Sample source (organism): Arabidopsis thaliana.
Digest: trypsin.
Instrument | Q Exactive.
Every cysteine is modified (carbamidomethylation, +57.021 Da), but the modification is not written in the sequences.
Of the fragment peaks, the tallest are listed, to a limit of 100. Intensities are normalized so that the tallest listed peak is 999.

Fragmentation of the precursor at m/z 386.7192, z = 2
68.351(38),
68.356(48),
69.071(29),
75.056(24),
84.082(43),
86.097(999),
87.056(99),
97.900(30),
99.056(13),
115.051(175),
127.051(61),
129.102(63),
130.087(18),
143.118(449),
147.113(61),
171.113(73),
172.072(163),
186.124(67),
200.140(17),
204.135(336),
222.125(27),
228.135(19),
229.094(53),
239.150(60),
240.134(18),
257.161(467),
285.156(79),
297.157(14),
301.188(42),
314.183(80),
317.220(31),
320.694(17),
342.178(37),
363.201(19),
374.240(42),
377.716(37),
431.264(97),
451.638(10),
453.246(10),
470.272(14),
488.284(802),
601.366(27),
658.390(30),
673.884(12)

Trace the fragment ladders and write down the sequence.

The 2+ precursor at m/z 386.7192 corresponds to a neutral mass of 771.424 Da.

Reading from the C-terminal end, the y series starts at water plus a proton (19.018):
y1 147.113: +128.095 = K
y2 204.135: +57.022 = G
y3 317.220: +113.085 = L/I
y4 374.240: +57.020 = G
y5 431.264: +57.024 = G
y6 488.284: +57.020 = G
y7 601.366: +113.082 = L/I
y8 658.390: +57.024 = G
Mass difference, last y ion to MH+: 114.04 = tentatively N, or G + G

The b-ion series, read from the N-terminus, with a start of 1.007 (one proton):
b? 115.051: +114.044 = tentatively N, or G + G
b? 172.072: +57.021 = G
b? 285.156: +113.084 = L/I
b? 342.178: +57.022 = G

From these steps alone: [gap 114.044]GLGGGLGK. Each L may be isoleucine.

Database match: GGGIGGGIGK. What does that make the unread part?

114.044 = GG (calculated 114.043)
Peptide mass: 771.424 Da (calculated).

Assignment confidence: 99%
Interpreted peaks: 84.082 (imm K-NH3), 86.097 (imm L/I), 87.056 (a2), 115.051 (b2), 129.102 (y1-H2O), 130.087 (y1-NH3), 143.118 (internal GI-CO), 147.113 (y1), 171.113 (internal GI), 172.072 (b3), 186.124 (y2-H2O), 204.135 (y2), 228.135 (internal GGI), 257.161 (a4), 285.156 (b4), 301.188 (y7++), 314.183 (a5), 317.220 (y3), 342.178 (b5), 374.240 (y4), 377.716 (parent-H2O++), 431.264 (y5), 488.284 (y6), 601.366 (y7), 658.390 (y8)